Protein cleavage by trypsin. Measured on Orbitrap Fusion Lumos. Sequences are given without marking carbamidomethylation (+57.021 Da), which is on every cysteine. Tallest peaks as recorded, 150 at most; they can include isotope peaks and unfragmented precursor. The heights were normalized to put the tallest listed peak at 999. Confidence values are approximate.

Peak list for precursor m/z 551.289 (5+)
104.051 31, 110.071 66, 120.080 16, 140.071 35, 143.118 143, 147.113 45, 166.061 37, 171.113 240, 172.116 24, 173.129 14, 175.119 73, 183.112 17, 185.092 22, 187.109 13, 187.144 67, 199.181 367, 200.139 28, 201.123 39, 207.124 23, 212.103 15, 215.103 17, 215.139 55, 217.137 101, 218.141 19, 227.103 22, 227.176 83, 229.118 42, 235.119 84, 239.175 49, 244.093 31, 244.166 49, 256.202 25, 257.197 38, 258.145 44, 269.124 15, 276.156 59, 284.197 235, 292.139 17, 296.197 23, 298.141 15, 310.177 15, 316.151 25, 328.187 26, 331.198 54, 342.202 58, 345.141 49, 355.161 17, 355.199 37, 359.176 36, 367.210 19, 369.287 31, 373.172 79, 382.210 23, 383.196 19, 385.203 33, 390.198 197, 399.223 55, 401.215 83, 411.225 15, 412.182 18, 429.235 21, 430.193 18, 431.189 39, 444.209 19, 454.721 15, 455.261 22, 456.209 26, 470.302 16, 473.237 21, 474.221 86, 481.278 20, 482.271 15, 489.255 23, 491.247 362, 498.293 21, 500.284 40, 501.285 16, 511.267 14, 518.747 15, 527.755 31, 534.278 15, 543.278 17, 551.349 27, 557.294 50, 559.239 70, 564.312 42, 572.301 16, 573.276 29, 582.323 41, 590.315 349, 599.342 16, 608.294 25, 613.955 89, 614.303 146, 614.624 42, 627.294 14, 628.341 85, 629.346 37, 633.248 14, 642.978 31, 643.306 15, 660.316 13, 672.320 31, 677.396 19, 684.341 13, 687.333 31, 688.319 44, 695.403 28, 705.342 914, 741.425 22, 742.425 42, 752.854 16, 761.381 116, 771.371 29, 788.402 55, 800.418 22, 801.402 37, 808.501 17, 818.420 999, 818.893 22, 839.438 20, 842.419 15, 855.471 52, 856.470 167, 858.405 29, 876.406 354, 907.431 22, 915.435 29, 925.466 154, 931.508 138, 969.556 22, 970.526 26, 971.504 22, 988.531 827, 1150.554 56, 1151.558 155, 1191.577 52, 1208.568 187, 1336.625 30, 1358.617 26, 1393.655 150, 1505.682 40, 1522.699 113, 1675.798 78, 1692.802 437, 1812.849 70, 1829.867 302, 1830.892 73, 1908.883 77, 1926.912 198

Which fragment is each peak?
175.119 y1, 401.215 y3, 788.402 y7, 925.466 y8, 527.755 y9++, 1151.558 y10, 1208.568 y11, 1336.625 y12, 1393.655 y13, 1522.699 y14, 1692.802 y16, 1829.867 y17, 915.435 y17++, 1926.912 y18, 642.978 y18+++, 684.341 y6-NH3, 771.371 y7-NH3, 454.721 y8-NH3++, 518.747 y9-H2O++, 660.316 y12-NH3++, 688.319 y13-H2O++, 1505.682 y14-NH3, 752.854 y14-H2O++, 1812.849 y17-NH3, 212.103 b2-H2O, 269.124 b3-H2O, 382.210 b4-H2O, 383.196 b4-NH3, 481.278 b5-H2O, 582.323 b6-H2O, 695.403 b7-H2O, 808.501 b8-H2O, 292.139 int. PHG, 412.182 int. QGPE, 110.071 imm(H)

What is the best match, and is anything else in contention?
QTGLVTLLPHGLEGQGPEHSSGRPER (prob. 0.99)
Probably mixed in: MLNIQVPER [z=2] - 359.176 b3, 500.284 y4, 628.341 y5, 741.425 y6, 855.471 y7